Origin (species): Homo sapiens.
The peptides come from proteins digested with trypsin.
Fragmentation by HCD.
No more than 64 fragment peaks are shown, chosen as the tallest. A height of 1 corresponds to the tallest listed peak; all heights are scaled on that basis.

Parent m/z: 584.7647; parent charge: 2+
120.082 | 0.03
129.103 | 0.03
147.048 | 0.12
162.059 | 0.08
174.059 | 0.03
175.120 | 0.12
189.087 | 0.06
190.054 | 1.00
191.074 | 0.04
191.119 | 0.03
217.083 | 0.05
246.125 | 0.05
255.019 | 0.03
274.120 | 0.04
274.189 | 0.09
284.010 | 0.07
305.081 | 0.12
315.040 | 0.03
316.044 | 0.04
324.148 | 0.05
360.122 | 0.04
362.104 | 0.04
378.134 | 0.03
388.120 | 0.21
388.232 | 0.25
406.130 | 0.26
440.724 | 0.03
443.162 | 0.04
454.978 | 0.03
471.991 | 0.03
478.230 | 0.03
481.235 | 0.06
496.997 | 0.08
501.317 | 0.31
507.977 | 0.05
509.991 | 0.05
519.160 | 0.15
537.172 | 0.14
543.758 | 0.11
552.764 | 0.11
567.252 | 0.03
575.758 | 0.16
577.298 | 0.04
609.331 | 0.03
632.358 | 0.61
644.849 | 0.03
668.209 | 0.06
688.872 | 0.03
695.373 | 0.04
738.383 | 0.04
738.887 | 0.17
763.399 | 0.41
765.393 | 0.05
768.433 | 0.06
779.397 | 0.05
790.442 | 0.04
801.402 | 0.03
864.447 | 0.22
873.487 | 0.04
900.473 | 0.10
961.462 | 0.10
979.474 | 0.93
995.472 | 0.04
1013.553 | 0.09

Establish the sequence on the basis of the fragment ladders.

The precursor has m/z 584.7647 and charge 2+, which gives a neutral mass of 1167.515 Da.

y ladder, read from the C-terminal end, beginning with water plus a proton (19.018):
y1 175.120: +156.102 = R
y2 274.189: +99.069 = V
y3 388.232: +114.043 = N
y4 501.317: +113.085 = L/I
y5 632.358: +131.041 = M
y6 763.399: +131.041 = M
y7 864.447: +101.048 = T
y8 979.474: +115.027 = D
Gap between the last y ion and the whole peptide (MH+): 189.05 = M(+15.99) with the terminal +42.01

We read the b series from the N-terminus, starting from a proton (1.007):
b1 190.054: +189.047 = M(+15.99) with the terminal +42.01
b2 305.081: +115.027 = D
b3 406.130: +101.049 = T
b4 537.172: +131.042 = M
b5 668.209: +131.037 = M

Peptide matched to the spectrum: [Acetyl]-M[Oxidation]DTMMLNVR, computed mass 1167.509 Da. Caveat: nothing in these steps tells L from I.

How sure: 99%
Ions assigned: 175.120 -> y1, 274.189 -> y2, 388.232 -> y3, 501.317 -> y4, 632.358 -> y5, 763.399 -> y6, 864.447 -> y7, 979.474 -> y8, 190.054 -> b1, 305.081 -> b2, 406.130 -> b3, 537.172 -> b4, 668.209 -> b5, 961.462 -> y8-H2O, 481.235 -> y8-H2O^2+, 388.120 -> b3-H2O, 519.160 -> b4-H2O, 162.059 -> a1, 378.134 -> a3, 552.764 -> prec-CH4SO^2+, 575.758 -> prec-H2O^2+, 189.087 -> internal-DT-CO, 217.083 -> internal-DT